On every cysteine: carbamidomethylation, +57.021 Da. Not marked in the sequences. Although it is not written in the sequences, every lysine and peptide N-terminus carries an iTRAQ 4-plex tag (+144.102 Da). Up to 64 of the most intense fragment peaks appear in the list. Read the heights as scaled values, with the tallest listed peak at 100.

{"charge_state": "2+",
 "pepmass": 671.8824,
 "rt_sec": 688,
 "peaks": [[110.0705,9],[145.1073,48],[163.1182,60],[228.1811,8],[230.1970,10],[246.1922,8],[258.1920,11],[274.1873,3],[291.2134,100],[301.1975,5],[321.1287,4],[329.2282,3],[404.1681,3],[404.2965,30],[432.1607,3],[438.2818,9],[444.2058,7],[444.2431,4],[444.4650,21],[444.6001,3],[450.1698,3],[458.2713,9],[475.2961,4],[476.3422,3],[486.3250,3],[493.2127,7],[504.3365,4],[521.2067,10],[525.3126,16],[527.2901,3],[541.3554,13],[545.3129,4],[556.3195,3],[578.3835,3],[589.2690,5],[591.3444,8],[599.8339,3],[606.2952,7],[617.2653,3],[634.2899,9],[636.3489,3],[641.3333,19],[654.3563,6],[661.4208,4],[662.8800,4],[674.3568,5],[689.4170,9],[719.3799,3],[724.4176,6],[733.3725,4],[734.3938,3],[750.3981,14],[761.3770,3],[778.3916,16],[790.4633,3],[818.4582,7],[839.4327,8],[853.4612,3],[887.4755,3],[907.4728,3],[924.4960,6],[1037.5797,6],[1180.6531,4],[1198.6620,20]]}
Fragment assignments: 291.2134 -> y1 | 438.2818 -> y2 | 525.3126 -> y3 | 654.3563 -> y4 | 839.4327 -> y6 | 556.3195 -> y7++ | 504.3365 -> b2 | 689.4170 -> b4 | 818.4582 -> b5 | 274.1873 -> y1-NH3 | 636.3489 -> y4-H2O | 486.3250 -> b2-H2O | 887.4755 -> b6-H2O | 444.2431 -> b6-H2O++ | 476.3422 -> a2 | 661.4208 -> a4 | 790.4633 -> a5 | 662.8800 -> parent-H2O++ | 145.1073 -> tag ion
Putative IDs:
1) SKGQESFK | 99%
Mods: only the fixed ones
Molecular formula: C51[13C]9H99N14[15N]3O17
Precursor error: -8.6 ppm
Intensity explained: 38%
Protein match: Nucleophosmin (NPM1, P06748)
Position in protein: 222-229
Protein's organism: Homo sapiens
Neutral mass: 1341.750 Da
Order not fixed by the main ion series: G3-Q4

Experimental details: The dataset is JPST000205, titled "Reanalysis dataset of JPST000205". The biological source of the sample is Homo sapiens. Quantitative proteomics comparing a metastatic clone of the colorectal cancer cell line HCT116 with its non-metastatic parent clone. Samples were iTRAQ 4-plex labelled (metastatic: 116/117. Sample conditions: strain: HCT116; material: cells; health: colorectal cancer; itraq mix: metastatic clone (116, 117) vs non-metastatic parent clone (114, 115). The sample was digested using trypsin. Acquisition was done on LTQ Orbitrap Velos.